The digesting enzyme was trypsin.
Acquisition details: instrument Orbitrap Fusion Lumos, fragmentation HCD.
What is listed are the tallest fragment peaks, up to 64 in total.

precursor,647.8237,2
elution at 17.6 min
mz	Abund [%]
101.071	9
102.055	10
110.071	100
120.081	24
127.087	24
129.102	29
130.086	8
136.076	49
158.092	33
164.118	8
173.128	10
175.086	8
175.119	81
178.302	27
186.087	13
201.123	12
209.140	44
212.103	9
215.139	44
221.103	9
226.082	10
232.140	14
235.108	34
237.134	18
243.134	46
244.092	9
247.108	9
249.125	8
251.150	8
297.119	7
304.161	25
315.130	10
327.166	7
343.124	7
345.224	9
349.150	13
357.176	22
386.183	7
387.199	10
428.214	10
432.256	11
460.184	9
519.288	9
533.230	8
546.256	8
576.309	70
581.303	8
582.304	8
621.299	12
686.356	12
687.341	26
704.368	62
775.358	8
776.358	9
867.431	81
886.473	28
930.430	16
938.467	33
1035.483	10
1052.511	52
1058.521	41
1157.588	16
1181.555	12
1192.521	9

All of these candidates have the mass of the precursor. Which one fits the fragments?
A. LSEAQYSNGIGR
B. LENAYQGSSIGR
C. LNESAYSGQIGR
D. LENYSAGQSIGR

Answer: B

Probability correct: 99%
Peak annotations: y1 (175.119); y8 (867.431); y6 (576.309); y7 (704.368); y10 (1052.511); immonium Y (136.076); b2 (243.134); a2 (215.139); AY internal (235.108); y9 (938.467); y1-NH3 (158.092); y7-NH3 (687.341); b3 (357.176); y2 (232.140); NAY internal (349.150); NA internal (186.087); y11 (1181.555); SI internal (201.123); y7-H2O (686.356); y4 (432.256); y10-NH3 (1035.483); SI-CO internal (173.128); b4 (428.214); immonium E (102.055); ENA internal (315.130); EN-H2O internal (226.082); b7 (776.358); y5 (519.288); EN internal (244.092); y3 (345.224); immonium Q (101.071); ENA-H2O internal (297.119)